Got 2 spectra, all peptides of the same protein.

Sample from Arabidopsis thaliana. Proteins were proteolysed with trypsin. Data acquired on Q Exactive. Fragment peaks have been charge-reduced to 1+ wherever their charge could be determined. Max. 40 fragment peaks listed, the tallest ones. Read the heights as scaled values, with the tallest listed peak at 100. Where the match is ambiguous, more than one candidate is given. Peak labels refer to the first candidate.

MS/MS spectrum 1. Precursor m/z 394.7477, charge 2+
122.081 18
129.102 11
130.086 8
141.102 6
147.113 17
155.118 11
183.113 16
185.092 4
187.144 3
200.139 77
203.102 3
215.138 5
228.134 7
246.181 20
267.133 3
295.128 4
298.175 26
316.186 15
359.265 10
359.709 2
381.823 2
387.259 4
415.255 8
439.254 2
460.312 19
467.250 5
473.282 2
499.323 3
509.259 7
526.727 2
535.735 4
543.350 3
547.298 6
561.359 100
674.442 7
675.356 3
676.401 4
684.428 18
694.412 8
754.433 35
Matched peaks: 147.11 [y1 +K], 246.18 [y2 +V], 359.27 [y3 +L], 460.31 [y4 +T], 561.36 [y5 +T], 674.44 [y6 +I], 228.13 [b2 +NI], 129.10 [y1-H2O], 130.09 [y1-NH3], 543.35 [y5-H2O], 200.14 [a2], 185.09 [int. TT-H2O], 187.14 [int. IT-CO], 203.10 [int. TT], 215.14 [int. IT], 298.18 [int. ITT-H2O], 316.19 [int. ITT], 415.26 [int. TTLV]
Match: NITTLVK (confidence 0.99)

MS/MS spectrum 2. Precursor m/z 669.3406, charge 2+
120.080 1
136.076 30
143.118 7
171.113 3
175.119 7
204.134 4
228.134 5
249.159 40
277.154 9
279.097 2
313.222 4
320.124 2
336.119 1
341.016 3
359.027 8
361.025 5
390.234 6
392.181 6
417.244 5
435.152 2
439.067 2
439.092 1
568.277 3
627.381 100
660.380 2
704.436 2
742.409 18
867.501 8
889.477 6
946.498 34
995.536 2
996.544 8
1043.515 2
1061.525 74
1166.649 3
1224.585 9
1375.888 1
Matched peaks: 175.12 [y1 +R], 417.24 [y3 +LE], 627.38 [y5 +PI], 742.41 [y6 +D], 889.48 [y7 +F], 946.50 [y8 +G], 1061.53 [y9 +D], 1224.59 [y10 +Y], 277.15 [b2 +LY], 392.18 [b3 +D], 1043.52 [y9-H2O], 249.16 [a2], 279.10 [int. YD], 320.12 [int. DGF], 336.12 [int. YDG], 435.15 [int. DGFD], 120.08 [immonium F], 136.08 [immonium Y]
Match: LYDGFDPILER (confidence 0.99)

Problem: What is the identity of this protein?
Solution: Sucrose-phosphate synthase 1 (SPS1, Q94BT0).

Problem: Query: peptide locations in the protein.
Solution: LYDGFDPILER (397-407), NITTLVK (490-496).

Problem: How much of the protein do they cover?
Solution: 2% of the protein: 18 of 1043 residues.